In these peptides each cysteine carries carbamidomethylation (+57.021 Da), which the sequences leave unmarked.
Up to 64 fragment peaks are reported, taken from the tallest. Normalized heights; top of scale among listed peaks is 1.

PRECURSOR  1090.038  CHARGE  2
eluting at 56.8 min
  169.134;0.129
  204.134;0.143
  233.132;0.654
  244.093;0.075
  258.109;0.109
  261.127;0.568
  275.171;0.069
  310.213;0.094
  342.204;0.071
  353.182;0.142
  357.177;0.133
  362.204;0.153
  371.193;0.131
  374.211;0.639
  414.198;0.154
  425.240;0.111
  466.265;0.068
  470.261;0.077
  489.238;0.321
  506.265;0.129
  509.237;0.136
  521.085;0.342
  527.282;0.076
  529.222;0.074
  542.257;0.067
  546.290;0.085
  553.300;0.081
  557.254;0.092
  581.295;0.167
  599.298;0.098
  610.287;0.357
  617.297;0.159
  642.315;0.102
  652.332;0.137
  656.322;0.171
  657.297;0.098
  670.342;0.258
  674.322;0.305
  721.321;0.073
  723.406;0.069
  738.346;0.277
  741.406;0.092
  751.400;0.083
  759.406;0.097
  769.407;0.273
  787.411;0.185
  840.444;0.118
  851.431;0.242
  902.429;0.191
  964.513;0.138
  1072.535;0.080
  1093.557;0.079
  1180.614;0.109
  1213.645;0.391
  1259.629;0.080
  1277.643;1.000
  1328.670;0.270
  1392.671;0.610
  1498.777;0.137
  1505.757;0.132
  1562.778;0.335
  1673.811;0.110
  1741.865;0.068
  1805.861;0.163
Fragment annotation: [(204.134, "y2"), (275.171, "y3"), (362.204, "y4"), (509.237, "y5"), (610.287, "y6"), (738.346, "y7"), (851.431, "y8"), (964.513, "y9"), (1093.557, "y10"), (1277.643, "y12"), (1392.671, "y13"), (1505.757, "y14"), (1562.778, "y15"), (1805.861, "y17"), (261.127, "b2"), (374.211, "b3"), (489.238, "b4"), (617.297, "b5"), (674.322, "b6"), (902.429, "b8"), (546.290, "y6-64"), (721.321, "y7-17"), (1213.645, "y12-64"), (1259.629, "y12-18"), (1328.670, "y13-64"), (1498.777, "y15-64"), (1673.811, "y16-17"), (1741.865, "y17-64"), (310.213, "b3-64"), (425.240, "b4-64"), (553.300, "b5-64"), (657.297, "b6-17"), (723.406, "b7-64"), (233.132, "a2"), (244.093, "internal DQ"), (342.204, "internal ILD"), (357.177, "internal LDQ"), (414.198, "internal LDQG"), (470.261, "internal ILDQ")]
Candidate: M[Oxidation]ILDQGIDPSELLQTM[Oxidation]SAGK
Conf.: 99%
Modifications: oxidation on M1 and oxidation on M16; Monoisotopic mass: 2178.0548 Da; Explained intensity: 73%; Backbone bonds with an ion: 16 of 19; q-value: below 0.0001; From protein: DNA-binding protein (GPY51_17440, A0A6L9JMI1); Taxon: Photorhabdus laumondii; Precursor neutral mass: 2178.061 Da

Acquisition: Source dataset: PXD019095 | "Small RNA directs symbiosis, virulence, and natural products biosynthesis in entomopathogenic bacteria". Taxon: Photorhabdus laumondii. Proteins were cut into peptides with trypsin. The experiment used Q Exactive as its mass spectrometer.